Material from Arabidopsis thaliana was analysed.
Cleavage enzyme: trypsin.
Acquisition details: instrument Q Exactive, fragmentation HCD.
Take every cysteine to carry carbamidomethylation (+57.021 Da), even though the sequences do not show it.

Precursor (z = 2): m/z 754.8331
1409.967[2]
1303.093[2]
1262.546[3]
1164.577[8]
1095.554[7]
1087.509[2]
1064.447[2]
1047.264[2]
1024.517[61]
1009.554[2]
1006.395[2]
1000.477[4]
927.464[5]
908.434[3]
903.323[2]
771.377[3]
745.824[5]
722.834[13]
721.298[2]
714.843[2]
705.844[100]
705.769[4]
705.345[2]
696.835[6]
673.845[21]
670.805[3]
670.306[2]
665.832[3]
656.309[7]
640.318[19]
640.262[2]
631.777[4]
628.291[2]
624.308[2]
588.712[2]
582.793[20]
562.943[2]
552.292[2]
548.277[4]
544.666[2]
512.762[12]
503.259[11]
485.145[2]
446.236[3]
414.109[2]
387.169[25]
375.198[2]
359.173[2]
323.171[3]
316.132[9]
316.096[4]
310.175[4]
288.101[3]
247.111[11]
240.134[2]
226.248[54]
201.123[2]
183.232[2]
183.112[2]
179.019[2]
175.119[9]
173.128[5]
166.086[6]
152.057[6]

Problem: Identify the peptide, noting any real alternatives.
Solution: VM(+15.99)S(+79.97)APSSIHGAAER 99%

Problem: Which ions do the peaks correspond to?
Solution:
* 173.128 = SI-CO internal
* 175.119 = y1
* 183.112 = b2-CH4SO
* 201.123 = SI internal
* 247.111 = b2
* 316.132 = b3-H3PO4
* 375.198 = y3
* 387.169 = b4-H3PO4
* 414.109 = b3
* 446.236 = y4
* 485.145 = b4
* 503.259 = y5
* 512.762 = y10++
* 548.277 = y11++
* 582.793 = y12-H3PO4++
* 631.777 = y12++
* 640.318 = y6
* 656.309 = y13-H3PO4++
* 705.844 = precursor-H3PO4++
* 722.834 = precursor-CH4SO++
* 745.824 = precursor-H2O++
* 771.377 = b8-H3PO4
* 908.434 = b9-H3PO4
* 927.464 = y9
* 1006.395 = b9
* 1024.517 = y10
* 1095.554 = y11
* 1164.577 = y12-H3PO4
* 1262.546 = y12

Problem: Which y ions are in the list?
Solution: y1, y3, y4, y5, y6, y9, y10, y11 and y12.

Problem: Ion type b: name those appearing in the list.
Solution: b2, b3, b4 and b9.